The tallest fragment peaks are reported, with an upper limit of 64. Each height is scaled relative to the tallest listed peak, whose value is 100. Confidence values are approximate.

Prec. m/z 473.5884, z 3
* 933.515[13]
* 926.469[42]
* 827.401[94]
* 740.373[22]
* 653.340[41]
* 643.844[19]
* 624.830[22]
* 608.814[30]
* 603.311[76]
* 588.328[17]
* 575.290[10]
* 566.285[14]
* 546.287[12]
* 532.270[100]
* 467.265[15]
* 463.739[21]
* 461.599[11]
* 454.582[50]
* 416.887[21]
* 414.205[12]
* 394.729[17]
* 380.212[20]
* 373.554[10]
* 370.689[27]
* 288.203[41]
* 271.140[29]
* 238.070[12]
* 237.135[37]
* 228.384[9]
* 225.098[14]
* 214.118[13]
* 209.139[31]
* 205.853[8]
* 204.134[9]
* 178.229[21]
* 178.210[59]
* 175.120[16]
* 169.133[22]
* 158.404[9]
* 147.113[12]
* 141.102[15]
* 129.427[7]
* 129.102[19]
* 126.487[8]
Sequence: LK[+114.0429]HVSHGEELR (confidence 99%)
Elemental formula: C60H99N21O19
Calculated mass: 1417.7426 Da
Precursor mass error: +0.5 ppm
Share of listed intensity explained: 54%
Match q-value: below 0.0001
Residues whose order the peaks leave open: none
Peak identities:
* 933.515[13] = n/a
* 926.469[42] = y8
* 827.401[94] = y7
* 740.373[22] = y6
* 653.340[41] = y10^2+
* 643.844[19] = n/a
* 624.830[22] = n/a
* 608.814[30] = n/a
* 603.311[76] = y5
* 588.328[17] = n/a
* 575.290[10] = n/a
* 566.285[14] = b9^2+
* 546.287[12] = y4
* 532.270[100] = y9^2+
* 467.265[15] = n/a
* 463.739[21] = y8^2+
* 461.599[11] = n/a
* 454.582[50] = n/a
* 416.887[21] = n/a
* 414.205[12] = y7^2+
* 394.729[17] = n/a
* 380.212[20] = n/a
* 373.554[10] = n/a
* 370.689[27] = y6^2+
* 288.203[41] = y2
* 271.140[29] = n/a
* 238.070[12] = n/a
* 237.135[37] = internal HV
* 228.384[9] = n/a
* 225.098[14] = internal SH
* 214.118[13] = n/a
* 209.139[31] = internal HV-28
* 205.853[8] = n/a
* 204.134[9] = n/a
* 178.229[21] = n/a
* 178.210[59] = n/a
* 175.120[16] = y1
* 169.133[22] = n/a
* 158.404[9] = n/a
* 147.113[12] = n/a
* 141.102[15] = n/a
* 129.427[7] = n/a
* 129.102[19] = n/a
* 126.487[8] = n/a

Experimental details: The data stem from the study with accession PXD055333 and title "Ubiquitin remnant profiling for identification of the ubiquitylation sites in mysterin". Organism of origin: Homo sapiens. Conditions of this sample: strain: HEK293T; material: cells; genotype: mysterin wild type overexpression; extract: K-ε-GG ubiquitin remnant peptide enrichment. Digest: trypsin. Spectra were recorded on Orbitrap Fusion Lumos using HCD fragmentation.